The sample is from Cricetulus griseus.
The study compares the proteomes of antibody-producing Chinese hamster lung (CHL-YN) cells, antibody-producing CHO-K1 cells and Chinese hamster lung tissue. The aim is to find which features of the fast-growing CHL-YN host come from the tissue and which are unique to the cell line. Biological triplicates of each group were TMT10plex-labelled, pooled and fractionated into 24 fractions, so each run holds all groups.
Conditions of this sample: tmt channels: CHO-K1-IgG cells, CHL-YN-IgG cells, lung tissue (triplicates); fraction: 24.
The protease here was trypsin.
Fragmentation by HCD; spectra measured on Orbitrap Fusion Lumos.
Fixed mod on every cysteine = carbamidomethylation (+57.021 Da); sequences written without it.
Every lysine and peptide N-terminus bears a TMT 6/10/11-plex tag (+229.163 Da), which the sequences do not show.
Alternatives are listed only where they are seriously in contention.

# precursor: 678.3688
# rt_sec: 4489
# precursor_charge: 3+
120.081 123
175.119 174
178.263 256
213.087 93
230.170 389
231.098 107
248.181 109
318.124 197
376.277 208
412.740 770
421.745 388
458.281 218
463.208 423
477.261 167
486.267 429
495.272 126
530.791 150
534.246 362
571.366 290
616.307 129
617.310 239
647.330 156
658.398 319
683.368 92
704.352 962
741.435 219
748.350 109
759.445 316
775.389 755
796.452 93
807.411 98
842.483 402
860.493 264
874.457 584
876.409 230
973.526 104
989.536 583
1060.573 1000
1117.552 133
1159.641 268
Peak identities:
m/z 1060.573: b8
m/z 704.352: y7
m/z 775.389: y8
m/z 874.457: y9
m/z 989.536: b7
m/z 463.208: y4
m/z 842.483: b6-H2O
m/z 230.170: tag ion
m/z 534.246: y5
m/z 658.398: b4
m/z 759.445: b5
m/z 571.366: b3
m/z 1159.641: b9
m/z 860.493: b6
m/z 741.435: b5-H2O
m/z 458.281: b2
m/z 318.124: y2-NH3
m/z 175.119: y1
m/z 647.330: y6
m/z 231.098: int. TE
m/z 973.526: y10
m/z 213.087: int. TE-H2O
Peptide: LDLSTTEAVVAGIAGACR
ID confidence: 0.99
Next best: none in contention
Formula: C83[13C]4H150N23[15N]O29S; Calculated mass: 2032.0826 Da; Intensity explained: 68%; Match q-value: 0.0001; Precursor neutral mass: 2032.085 Da; Order not shown by the fragments: L1-D2, G15-C17
Another precursor seems to contribute: GTNDMQLQHVIETLIGKK (4+, m/z 678.90): y1 376.277, b4 617.310, b5 748.350, b6 876.409, b8 1117.552